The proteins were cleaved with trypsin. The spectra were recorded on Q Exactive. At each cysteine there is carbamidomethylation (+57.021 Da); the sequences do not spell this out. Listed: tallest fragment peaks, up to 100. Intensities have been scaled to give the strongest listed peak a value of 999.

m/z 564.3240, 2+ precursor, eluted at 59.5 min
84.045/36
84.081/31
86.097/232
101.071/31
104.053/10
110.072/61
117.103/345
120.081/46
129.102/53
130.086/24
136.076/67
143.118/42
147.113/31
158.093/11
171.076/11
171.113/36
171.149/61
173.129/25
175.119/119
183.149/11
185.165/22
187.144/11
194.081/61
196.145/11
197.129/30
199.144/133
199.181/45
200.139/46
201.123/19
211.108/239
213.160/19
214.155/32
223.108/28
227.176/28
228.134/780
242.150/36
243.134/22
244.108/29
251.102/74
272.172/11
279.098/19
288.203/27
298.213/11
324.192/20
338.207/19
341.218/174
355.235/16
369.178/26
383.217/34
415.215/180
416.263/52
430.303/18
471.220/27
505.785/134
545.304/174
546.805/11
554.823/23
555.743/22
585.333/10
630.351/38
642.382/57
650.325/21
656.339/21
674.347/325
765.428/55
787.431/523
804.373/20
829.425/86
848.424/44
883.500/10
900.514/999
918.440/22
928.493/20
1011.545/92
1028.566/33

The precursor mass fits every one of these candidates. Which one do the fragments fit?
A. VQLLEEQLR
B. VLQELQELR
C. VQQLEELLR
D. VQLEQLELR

Which one? A, VQLLEEQLR.

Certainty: 99%
What each peak is:
84.045 imm(E-18)
86.097 imm(L/I)
101.071 imm(Q)
158.093 y1-17
175.119 y1
199.181 internal-LL-28
200.139 a2
211.108 b2-17
214.155 internal-QL-28
227.176 internal-LL
228.134 b2
242.150 internal-QL
243.134 internal-LE
288.203 y2
324.192 b3-17
341.218 b3
355.235 internal-QLL
416.263 y3
505.785 y8-18(2+)
545.304 y4
656.339 y5-18
674.347 y5
787.431 y6
900.514 y7
1011.545 y8-17
1028.566 y8